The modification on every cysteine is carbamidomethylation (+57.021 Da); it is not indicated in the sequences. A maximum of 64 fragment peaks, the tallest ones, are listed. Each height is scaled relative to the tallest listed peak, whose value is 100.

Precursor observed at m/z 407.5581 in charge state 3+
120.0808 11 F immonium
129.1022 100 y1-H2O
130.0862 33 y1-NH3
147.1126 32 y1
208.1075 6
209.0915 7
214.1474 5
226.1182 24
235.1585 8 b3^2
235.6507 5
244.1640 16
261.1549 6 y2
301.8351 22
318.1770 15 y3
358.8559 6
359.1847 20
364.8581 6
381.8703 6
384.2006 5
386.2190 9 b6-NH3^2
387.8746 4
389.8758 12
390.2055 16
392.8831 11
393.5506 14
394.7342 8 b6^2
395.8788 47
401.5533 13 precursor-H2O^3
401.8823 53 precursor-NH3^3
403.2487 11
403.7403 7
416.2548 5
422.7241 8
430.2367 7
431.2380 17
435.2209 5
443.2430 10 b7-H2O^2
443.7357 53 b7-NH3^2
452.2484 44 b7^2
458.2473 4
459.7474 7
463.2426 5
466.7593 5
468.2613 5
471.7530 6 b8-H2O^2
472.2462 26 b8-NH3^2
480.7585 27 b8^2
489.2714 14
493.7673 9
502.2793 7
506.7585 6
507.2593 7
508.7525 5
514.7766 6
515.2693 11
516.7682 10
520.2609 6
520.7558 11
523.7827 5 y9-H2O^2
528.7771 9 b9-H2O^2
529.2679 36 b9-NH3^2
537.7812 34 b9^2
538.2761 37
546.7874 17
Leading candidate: RRRTAFDGNK
Conf.: confident
Modifications: none; Precursor mass error: -0.8 ppm; Bonds covered: 5 of 9; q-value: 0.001; Protein's organism: Trichoplusia ni; Neutral mass: 1219.652 Da

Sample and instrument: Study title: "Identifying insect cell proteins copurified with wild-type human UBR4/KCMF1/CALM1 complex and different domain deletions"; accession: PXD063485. Sample origin: Trichoplusia ni. Conditions of this sample: strain: High Five cells; material: purified recombinant human UBR4/KCMF1/CALM1 complex with copurified insect proteins; extract: HisTrap affinity and size-exclusion purification. Protease used: trypsin. Instrument and fragmentation method: Orbitrap Exploris 480, HCD.